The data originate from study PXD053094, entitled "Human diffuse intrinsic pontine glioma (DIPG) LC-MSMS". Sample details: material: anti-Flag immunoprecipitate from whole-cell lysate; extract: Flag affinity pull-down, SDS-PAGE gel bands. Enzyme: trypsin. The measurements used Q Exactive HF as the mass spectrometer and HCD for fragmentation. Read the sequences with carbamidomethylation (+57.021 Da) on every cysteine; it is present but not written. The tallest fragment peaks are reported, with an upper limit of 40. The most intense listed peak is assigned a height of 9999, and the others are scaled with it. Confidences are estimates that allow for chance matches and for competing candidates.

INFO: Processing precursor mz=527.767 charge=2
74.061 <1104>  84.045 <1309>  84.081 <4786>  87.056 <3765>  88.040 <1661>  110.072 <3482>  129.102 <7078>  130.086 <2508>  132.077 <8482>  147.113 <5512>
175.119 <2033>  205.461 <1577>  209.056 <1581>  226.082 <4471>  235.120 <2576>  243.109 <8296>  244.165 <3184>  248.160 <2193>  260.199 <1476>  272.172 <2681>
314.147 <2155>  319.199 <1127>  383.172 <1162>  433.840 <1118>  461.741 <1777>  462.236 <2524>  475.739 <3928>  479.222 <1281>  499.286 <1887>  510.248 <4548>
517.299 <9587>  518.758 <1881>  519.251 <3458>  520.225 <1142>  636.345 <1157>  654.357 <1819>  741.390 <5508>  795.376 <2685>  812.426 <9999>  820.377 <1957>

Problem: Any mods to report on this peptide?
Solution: None.

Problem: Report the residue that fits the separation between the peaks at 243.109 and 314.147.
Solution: The gap equals 71.038 and corresponds to alanine (A), which has a residue mass of 71.037.

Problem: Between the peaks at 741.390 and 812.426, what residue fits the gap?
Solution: Between the peaks lies a gap of 71.036, matching alanine (A), for which the residue mass is 71.037.

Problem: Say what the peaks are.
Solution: y_1 +K (147.113), y_2 +T (248.160), y_3 +A (319.199), y_5 +PT (517.299), y_6 +H (654.357), y_7 +S (741.390), y_8 +A (812.426), b_2 +NQ (243.109), b_3 +A (314.147), y_1-H2O (129.102), y_1-NH3 (130.086), y_5-H2O (499.286), y_6-H2O (636.345), y_9-H2O++ (461.741), y_9-NH3++ (462.236), b_2-NH3 (226.082), b_4-H2O (383.172), b_5-H2O (520.225), a_1 (87.056), p-H2O++ (518.758), p-NH3++ (519.251), int(HP) (235.120), immonium T (74.061), immonium Q-NH3 (84.045), immonium K-NH3 (84.081), immonium H (110.072)

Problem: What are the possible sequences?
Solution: NQASHPTATK (prob. 0.99)